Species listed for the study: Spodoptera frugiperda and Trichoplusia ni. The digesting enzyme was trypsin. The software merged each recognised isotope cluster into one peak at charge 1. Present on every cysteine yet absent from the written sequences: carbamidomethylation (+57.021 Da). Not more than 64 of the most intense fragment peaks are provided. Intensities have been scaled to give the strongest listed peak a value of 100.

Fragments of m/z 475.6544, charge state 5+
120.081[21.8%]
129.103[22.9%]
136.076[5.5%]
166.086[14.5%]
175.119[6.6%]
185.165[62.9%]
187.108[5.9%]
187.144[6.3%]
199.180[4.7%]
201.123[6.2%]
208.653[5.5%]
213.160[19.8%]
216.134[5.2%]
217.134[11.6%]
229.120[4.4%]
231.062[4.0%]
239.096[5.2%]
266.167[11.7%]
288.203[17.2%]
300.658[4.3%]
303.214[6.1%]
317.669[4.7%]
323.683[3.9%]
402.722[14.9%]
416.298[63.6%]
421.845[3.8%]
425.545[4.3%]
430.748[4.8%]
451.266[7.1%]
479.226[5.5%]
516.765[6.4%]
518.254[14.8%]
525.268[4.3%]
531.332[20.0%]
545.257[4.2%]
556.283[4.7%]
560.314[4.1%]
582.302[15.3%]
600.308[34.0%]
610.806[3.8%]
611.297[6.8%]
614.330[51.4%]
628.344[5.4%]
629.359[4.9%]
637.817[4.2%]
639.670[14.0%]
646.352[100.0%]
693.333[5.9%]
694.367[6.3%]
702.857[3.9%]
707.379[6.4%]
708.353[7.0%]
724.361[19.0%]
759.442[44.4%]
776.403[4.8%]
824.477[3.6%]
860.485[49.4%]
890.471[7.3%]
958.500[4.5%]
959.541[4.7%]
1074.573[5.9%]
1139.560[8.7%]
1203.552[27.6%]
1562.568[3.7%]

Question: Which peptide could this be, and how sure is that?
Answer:
1) VLVM[Oxidation]HGGLFSKDDVTLDDIRK	99%

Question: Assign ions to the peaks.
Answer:
m/z 120.08: Imm-F
m/z 129.10: y1-H2O
m/z 185.17: a2
m/z 201.12: VT internal
m/z 208.65: y3²⁺
m/z 213.16: b2
m/z 216.13: SK internal
m/z 229.12: LD internal
m/z 231.06: DD internal
m/z 266.17: y4²⁺
m/z 303.21: y2
m/z 323.68: y5²⁺
m/z 416.30: y3
m/z 430.75: y7²⁺
m/z 531.33: y4
m/z 628.34: y5-H2O
m/z 646.35: y5
m/z 708.35: b13²⁺
m/z 759.44: y6
m/z 776.40: y13²⁺
m/z 860.49: y7
m/z 958.50: y17²⁺
m/z 1074.57: y9

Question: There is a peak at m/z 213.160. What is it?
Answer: The peak at m/z 213.160 is b2: the first 2 residues (VL), charge 1+.

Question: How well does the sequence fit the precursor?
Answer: That is an error of -0.3 ppm, since the calculated m/z is 475.6545.